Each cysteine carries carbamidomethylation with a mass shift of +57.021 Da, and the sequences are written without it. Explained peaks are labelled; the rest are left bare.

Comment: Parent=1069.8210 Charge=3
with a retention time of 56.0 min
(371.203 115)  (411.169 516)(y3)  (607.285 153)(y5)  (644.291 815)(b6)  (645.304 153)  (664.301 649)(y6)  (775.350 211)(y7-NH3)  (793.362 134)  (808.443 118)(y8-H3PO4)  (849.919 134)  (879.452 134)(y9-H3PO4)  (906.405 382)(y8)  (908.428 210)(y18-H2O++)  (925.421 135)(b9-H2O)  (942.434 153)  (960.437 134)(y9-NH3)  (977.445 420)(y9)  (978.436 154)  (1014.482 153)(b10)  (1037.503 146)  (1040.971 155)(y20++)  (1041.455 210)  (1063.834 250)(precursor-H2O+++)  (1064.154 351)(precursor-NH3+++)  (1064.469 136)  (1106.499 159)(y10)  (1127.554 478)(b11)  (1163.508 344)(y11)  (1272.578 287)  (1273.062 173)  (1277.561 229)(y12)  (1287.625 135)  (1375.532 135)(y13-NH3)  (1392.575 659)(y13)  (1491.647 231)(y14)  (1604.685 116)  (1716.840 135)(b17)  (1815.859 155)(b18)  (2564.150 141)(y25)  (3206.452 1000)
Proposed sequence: LEQDGTPTTAICSGATLVDNGEANQGPVS[Phospho]PK (0.90)
Modified residues: phosphorylation on S29
Formula: C129H212N37O54PS
Theoretical neutral mass: 3206.4439 Da
Precursor mass error: -0.8 ppm
Intensity explained: 71%
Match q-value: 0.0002

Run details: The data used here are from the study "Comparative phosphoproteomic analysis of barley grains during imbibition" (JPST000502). Conditions of this sample: organism: Hordeum vulgare; strain: Golden Promise; material: embryo; extract: phosphopeptide enrichment (HAMMOC, titania). The peptides result from digestion with trypsin. Note that the instrument was TripleTOF 5600.